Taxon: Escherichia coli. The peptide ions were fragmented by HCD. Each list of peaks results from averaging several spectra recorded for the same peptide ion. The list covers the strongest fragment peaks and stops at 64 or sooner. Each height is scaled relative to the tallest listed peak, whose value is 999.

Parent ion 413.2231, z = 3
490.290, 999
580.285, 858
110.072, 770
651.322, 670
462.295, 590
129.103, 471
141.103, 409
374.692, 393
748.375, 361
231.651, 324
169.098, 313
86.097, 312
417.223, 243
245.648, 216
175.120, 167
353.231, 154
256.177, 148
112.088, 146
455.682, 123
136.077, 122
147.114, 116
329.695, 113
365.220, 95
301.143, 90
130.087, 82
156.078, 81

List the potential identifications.
RVPHPAYGNAR (confidence 99%)

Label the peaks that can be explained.
| m/z | ion |
|---|---|
| 175.12 | y1 |
| 417.22 | y4 |
| 580.29 | y5 |
| 651.32 | y6 |
| 748.38 | y7 |
| 374.69 | y7^2 |
| 256.18 | b2 |
| 353.23 | b3 |
| 490.29 | b4 |
| 245.65 | b4^2 |
| 329.70 | b6^2 |
| 462.30 | a4 |
| 141.10 | int. PA-CO |
| 169.10 | int. PA |
| 110.07 | immonium H |
| 112.09 | immonium R-NH3 |
| 136.08 | immonium Y |

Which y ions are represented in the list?
y1, y4, y5, y6 and y7.